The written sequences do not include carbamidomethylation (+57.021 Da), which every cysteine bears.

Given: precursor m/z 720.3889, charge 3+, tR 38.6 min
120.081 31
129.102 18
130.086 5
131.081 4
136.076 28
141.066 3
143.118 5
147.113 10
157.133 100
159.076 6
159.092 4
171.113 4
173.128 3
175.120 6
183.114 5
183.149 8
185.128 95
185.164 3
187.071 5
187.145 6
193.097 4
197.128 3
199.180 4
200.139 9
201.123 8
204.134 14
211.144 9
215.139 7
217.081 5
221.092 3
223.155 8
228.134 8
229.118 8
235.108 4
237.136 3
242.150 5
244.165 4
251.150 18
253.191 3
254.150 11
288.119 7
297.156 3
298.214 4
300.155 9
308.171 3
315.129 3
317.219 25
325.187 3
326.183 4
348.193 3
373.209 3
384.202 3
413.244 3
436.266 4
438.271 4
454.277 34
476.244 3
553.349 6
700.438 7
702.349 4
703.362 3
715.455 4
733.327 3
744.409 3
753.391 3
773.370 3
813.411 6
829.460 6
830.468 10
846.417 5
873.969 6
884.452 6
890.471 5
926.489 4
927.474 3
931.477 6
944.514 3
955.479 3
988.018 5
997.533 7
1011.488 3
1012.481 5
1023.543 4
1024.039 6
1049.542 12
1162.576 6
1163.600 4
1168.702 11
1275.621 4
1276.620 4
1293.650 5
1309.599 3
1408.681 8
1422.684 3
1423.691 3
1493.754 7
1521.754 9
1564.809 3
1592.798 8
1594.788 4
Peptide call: IALDAEDRIIGYEFVHLGK, 99%
Modified residues: none
Calculated monoisotopic mass: 2158.1423 Da
Precursor error: +1.2 ppm
Matched intensity: 63%
Bonds covered: 13 of 18
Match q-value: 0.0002
Order not shown by the fragments: A5-R8, G11-Y12, E13-F14
Ions assigned:
120.081	imm F
129.102	y1-H2O+
130.086	y1-NH3+
136.076	imm Y
143.118	internal-IG-CO
147.113	y1+
157.133	a2+
159.076	internal-DA-CO
171.113	internal-IG
185.128	b2+
187.071	internal-DA
193.097	internal-GY-CO
201.123	internal-LD-CO
204.134	y2+
221.092	internal-GY
223.155	internal-HL-CO
229.118	internal-LD
237.136	internal-VH
251.150	internal-HL
298.214	b3+
300.155	internal-ALD
308.171	internal-HLG
317.219	y3+
384.202	internal-FVH
413.244	b4+
436.266	y4-H2O+
454.277	y4+
553.349	y5+
829.460	y7+
873.969	y15++
884.452	b8+
931.477	y16++
988.018	y17++
997.533	b9+
1023.543	y18++
1024.039	y18++ iso1
1049.542	y9+

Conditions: The proteins underwent trypsin digestion. For these measurements the instrument was Q Exactive HF and fragmentation was done by HCD.